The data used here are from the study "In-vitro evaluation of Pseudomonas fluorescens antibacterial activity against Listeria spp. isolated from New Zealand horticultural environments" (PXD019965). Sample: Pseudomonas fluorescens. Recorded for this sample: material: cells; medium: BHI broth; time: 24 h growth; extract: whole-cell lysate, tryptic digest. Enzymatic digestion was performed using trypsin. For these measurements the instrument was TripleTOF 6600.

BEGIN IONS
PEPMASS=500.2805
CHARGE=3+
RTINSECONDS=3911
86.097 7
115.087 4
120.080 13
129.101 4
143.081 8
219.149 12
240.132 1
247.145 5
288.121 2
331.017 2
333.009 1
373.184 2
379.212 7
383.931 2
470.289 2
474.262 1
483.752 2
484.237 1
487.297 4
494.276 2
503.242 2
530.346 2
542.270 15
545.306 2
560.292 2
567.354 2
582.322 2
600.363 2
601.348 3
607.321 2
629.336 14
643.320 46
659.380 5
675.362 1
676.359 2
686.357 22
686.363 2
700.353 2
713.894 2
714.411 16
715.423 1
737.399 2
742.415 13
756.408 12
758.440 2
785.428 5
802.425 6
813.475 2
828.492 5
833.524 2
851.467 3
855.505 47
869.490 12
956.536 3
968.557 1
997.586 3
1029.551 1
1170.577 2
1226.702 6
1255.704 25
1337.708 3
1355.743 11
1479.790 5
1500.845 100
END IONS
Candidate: KLDIPFVGPDNRK, probable
Modifications: none
Elemental formula: C68H111N19O19
Monoisotopic mass: 1497.8304 Da
Intensity explained: 18%
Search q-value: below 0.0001
Precursor neutral mass: 1497.820 Da
Fragment matches: 629.336 y5; 686.357 y6; 785.428 y7; 1029.551 y9; 470.289 b4; 567.354 b5; 714.411 b6; 813.475 b7; 129.101 y1-H2O; 494.276 precursor-H2O+++; 86.097 imm. L/I; 120.080 imm. F